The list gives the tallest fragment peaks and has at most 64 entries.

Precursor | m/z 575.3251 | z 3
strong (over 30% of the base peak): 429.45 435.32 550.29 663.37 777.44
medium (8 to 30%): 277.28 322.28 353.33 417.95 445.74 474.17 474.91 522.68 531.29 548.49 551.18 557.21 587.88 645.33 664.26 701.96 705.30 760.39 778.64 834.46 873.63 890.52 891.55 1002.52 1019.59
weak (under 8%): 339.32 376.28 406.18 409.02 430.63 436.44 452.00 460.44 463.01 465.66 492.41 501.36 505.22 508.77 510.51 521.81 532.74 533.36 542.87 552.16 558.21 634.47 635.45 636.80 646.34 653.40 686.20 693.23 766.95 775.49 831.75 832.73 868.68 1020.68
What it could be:
* AK(tmt)FEELNLDLFR (confident)
Mods: a TMT 6/10/11-plex tag on K2; Calculated mass: 1722.9508 Da; Error: +1.6 ppm; Share of listed intensity explained: 72%; From protein: Endoplasmic reticulum chaperone BiP (Hsc70-3, P29844); Protein's organism: Drosophila melanogaster; Residues whose order the peaks leave open: A1-K2, F3-E4
Fragment ions:
| m/z | ion |
|---|---|
| 322.28 | y2 |
| 353.33 | b4²⁺ |
| 417.95 | b5²⁺ |
| 429.45 | b2 |
| 430.63 | b2 iso1 |
| 435.32 | y3 |
| 436.44 | y3 iso1 |
| 445.74 | y7²⁺ |
| 474.17 | b6²⁺ |
| 510.51 | y8²⁺ |
| 531.29 | b7²⁺ |
| 550.29 | y4 |
| 551.18 | y4 iso1 |
| 587.88 | b8²⁺ |
| 645.33 | b9²⁺ or y5-H2O |
| 663.37 | y5 |
| 664.26 | y5 iso1 |
| 701.96 | b10²⁺ |
| 705.30 | b4 |
| 760.39 | y6-NH3 |
| 775.49 | b11²⁺ |
| 777.44 | y6 |
| 778.64 | y6 iso1 |
| 834.46 | b5 |
| 890.52 | y7 |
| 891.55 | y7 iso1 |
| 1002.52 | y8-NH3 |
| 1019.59 | y8 |
| 1020.68 | y8 iso1 |

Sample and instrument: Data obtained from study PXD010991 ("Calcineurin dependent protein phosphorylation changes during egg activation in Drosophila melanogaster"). Material from Drosophila melanogaster was analysed. Peptides were produced with trypsin as the protease. Recorded on Orbitrap Fusion. Low-resolution MS/MS; allow 0.5 m/z on fragment masses.